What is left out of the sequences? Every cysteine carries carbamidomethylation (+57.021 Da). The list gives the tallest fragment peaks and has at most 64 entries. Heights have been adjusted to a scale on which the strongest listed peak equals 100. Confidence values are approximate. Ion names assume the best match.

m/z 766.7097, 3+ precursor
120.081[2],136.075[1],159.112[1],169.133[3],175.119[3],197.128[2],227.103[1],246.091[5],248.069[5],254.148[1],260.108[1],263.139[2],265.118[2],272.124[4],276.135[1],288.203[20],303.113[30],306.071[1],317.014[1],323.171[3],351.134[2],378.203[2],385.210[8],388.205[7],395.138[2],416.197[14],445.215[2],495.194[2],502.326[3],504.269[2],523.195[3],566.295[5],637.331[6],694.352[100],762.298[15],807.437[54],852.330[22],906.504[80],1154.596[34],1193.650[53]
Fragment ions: y1 +R = 175.119, y2 +L = 288.203, y4 +YD = 566.295, y5 +A = 637.331, y6 +G = 694.352, y7 +L = 807.437, y8 +V = 906.504, y11 +STV = 1193.650, b2 +SC = 248.069, b3 +F = 395.138, b4 +Q = 523.195, b7 +SQN = 852.330, internal-PGV = 254.148, internal-FQ = 276.135, imm(F) = 120.081, imm(Y) = 136.075
First choice: SCFQSQNPGVSTVVLGAYDLR
P(correct): 99%
Elemental formula: C99H156N28O33S; Monoisotopic mass: 2297.1110 Da; Precursor error: -1.6 ppm; Intensity explained: 71%; Bond coverage: 12 of 20; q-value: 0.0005; Observed mass: 2297.107 Da

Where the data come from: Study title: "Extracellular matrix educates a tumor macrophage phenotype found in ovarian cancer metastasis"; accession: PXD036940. Source organism: Homo sapiens. The sample: clinical group: ovarian cancer metastasis; extract: ECM enrichment, urea solubilization, trypsin digest. Digestion: trypsin. Mass spectrometer: Q Exactive.